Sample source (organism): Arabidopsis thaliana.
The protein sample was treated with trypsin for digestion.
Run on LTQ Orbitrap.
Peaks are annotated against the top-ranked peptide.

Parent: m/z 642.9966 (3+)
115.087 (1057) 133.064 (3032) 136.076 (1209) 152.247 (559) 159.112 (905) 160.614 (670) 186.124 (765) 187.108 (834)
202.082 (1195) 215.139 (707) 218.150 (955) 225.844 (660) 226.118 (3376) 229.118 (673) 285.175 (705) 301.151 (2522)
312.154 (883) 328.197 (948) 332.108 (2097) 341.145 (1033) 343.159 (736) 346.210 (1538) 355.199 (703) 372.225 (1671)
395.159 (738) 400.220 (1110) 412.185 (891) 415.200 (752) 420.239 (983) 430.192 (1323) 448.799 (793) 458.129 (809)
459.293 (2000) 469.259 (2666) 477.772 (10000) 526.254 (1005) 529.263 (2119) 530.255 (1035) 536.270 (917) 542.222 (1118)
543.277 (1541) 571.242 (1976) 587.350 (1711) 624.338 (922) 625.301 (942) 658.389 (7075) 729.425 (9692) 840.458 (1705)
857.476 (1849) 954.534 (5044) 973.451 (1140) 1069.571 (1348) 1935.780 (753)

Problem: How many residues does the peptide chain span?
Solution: Peptide length = 18 residues.

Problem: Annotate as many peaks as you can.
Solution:
* 218.150 = y2 +AK
* 346.210 = y3 +Q
* 459.293 = y4 +L
* 587.350 = y5 +Q
* 658.389 = y6 +A
* 729.425 = y7 +A
* 857.476 = y8 +Q
* 954.534 = y9 +P
* 477.772 = y9++
* 1069.571 = y10 +D
* 187.108 = b2 +VS
* 301.151 = b3 +N
* 400.220 = b4 +V
* 529.263 = b5 +E
* 973.451 = b9
* 328.197 = y3-H2O
* 840.458 = y8-NH3
* 469.259 = y9-NH3++
* 624.338 = b6-H2O
* 159.112 = a2
* 372.225 = a4
* 202.082 = internal SN
* 226.118 = internal PQ
* 229.118 = internal VE
* 332.108 = internal SED
* 341.145 = internal DPQ
* 343.159 = internal NVE
* 412.185 = internal DPQA
* 430.192 = internal SNVE

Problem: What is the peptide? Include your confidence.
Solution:
1. VSNVELSEDPQAAQLQAK (firm)